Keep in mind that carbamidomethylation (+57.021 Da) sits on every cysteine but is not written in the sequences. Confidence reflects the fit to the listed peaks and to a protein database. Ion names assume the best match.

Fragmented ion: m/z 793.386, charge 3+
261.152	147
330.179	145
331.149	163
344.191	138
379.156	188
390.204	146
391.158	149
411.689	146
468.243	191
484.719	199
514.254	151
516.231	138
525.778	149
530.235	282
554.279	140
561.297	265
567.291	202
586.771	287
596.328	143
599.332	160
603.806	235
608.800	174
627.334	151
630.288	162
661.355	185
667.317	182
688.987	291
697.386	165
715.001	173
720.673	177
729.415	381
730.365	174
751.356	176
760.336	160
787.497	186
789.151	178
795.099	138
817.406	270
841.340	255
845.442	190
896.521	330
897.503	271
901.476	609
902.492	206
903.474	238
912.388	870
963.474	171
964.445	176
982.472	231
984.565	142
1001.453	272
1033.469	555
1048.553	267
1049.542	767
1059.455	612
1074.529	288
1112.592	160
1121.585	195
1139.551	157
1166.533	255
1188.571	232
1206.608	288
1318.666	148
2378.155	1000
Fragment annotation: int. AFGD at 391.158; b9 2+ at 530.235; b10 2+ at 586.771; y11 2+ at 603.806; b11 2+ at 630.288; y18 3+ at 688.987; y6 at 729.415; b7 at 841.340; y8 at 901.476; b8 at 912.388; y17 2+ at 964.445; y9 at 1048.553; b9 at 1059.455; y11 at 1206.608
Best hit: SILHDDCAFLSAFGDLSKPER
Reliability: probable
Modified residues: only the fixed ones; Chemical formula: C104H160N28O34S; Monoisotopic mass: 2377.1372 Da; Cleavages seen: 10 of 20; Organism: Mus musculus; Precursor neutral mass: 2377.136 Da; Order not fixed by the main ion series: S1-L3, D5-C7, G14-D15, L16-R21

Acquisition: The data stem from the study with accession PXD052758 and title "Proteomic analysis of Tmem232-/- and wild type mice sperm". Taxon: Mus musculus. Sample details: material: sperm from caudal epididymis; time: 8 weeks old; multiplexed genotypes: Tmem232 knockout and wild type. enzyme=trypsin. The mass spectrometer used for acquisition was timsTOF Pro. Processing: isotope clusters collapsed and converted to charge 1; other peaks left as measured.